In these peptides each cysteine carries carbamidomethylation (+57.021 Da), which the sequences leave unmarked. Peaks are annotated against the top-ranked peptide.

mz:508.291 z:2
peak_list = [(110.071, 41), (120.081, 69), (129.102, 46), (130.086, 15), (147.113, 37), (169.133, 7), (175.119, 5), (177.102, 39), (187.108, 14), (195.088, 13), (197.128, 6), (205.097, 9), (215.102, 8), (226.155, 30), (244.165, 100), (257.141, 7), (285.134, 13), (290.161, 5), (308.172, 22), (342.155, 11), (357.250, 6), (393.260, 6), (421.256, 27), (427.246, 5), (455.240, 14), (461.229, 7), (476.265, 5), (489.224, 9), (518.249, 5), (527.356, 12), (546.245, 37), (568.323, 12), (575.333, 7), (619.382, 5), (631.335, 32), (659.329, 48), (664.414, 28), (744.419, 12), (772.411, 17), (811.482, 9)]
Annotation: y(1) = 147.113, y(2) = 244.165, y(3) = 357.250, y(5) = 527.356, y(6) = 664.414, y(7) = 811.482, b(2) = 205.097, b(4) = 489.224, b(5) = 546.245, b(6) = 659.329, b(7) = 772.411, y(1)-H2O = 129.102, y(1)-NH3 = 130.086, y(2)-H2O = 226.155, a(2) = 177.102, a(4) = 461.229, a(5) = 518.249, a(6) = 631.335, a(7) = 744.419, int HG = 195.088, int FH-CO = 257.141, int FH = 285.134, int HGI = 308.172, int FHG = 342.155, int HGII = 421.256, int FHGI = 455.240, imm. H = 110.071, imm. F = 120.081
Possible sequences:
1) GFFHGIIPK [99%]
Modified residues: none
Chemical formula: C51H74N12O10
Calculated mass: 1014.5651 Da
Intensity explained: 89%
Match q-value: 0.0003
From protein: Mitochondrial carrier homolog 2 (LOC118272516, A0A2H1W990)
Protein positions: 180-188
Species: Spodoptera frugiperda

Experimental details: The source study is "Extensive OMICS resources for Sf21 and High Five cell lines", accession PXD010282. Species in the dataset: Spodoptera frugiperda and Trichoplusia ni. Conditions of this sample: strain: Sf21; material: cells; extract: tryptic peptides, high pH reversed-phase prefractionated; method: MaxQuant Andromeda peak list, HCD FTMS. Digested with trypsin. Where isotope peaks gave a fragment's charge, it was converted to its singly charged m/z.